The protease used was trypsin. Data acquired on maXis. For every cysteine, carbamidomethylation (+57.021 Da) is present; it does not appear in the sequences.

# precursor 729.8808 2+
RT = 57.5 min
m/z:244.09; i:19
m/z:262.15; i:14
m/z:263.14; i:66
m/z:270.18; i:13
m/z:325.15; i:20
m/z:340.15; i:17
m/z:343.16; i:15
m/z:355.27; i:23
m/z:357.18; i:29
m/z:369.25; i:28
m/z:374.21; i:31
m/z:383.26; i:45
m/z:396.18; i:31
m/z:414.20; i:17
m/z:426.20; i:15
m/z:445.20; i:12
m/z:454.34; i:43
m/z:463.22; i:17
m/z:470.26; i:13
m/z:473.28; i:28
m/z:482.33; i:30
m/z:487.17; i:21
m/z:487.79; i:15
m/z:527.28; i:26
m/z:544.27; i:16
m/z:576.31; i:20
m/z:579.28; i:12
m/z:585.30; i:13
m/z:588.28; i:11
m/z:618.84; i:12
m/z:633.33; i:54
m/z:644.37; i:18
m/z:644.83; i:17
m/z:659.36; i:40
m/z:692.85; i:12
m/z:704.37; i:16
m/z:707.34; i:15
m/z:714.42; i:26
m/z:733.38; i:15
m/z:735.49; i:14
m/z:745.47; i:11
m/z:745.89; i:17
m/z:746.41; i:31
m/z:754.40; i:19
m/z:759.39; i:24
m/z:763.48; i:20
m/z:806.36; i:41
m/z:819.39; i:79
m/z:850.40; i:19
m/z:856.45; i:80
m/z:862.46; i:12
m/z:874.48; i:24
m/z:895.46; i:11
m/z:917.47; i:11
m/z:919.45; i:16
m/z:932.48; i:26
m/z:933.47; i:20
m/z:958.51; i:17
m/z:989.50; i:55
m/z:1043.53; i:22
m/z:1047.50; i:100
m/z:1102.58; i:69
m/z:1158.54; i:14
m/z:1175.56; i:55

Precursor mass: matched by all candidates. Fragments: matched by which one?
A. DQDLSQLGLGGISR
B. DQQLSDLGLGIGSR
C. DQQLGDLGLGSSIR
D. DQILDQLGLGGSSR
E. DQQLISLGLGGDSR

D fits best.

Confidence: confident
Marked peaks:
* 244.09 = b2
* 262.15 = y2
* 340.15 = b3-NH3
* 357.18 = b3
* 414.20 = int DQLG
* 463.22 = y5
* 470.26 = b4
* 576.31 = y6
* 585.30 = b5
* 633.33 = y7
* 746.41 = y8
* 856.45 = y9-H2O
* 874.48 = y9
* 989.50 = y10
* 1102.58 = y11